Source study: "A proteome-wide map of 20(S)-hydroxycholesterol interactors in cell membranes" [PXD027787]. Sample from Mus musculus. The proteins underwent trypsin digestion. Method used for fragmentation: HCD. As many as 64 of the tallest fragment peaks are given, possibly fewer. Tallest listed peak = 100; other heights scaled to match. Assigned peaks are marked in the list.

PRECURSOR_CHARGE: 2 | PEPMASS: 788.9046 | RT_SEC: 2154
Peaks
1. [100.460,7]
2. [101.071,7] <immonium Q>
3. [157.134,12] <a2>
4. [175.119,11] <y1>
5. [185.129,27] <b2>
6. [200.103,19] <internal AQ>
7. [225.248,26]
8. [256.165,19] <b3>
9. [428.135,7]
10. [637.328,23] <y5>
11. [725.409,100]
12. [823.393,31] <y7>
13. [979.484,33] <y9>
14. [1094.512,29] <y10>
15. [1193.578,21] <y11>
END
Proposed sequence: ALAQVDGVADFTVDR
Match probability: 99%
Lower-ranked matches: none in contention
Modifications: none | Chemical formula: C68H109N19O24 | Error: +3.4 ppm | Matched intensity: 62% | Cleavages seen: 8 of 14 | Protein match: Oxygen-dependent coproporphyrinogen-III oxidase, mitochondrial (Cpox, P36552) | Residues: 155-169 | Measured neutral mass: 1575.795 Da | Residues whose order the peaks leave open: A1-L2, G7-V8, A9-D10, F11-D14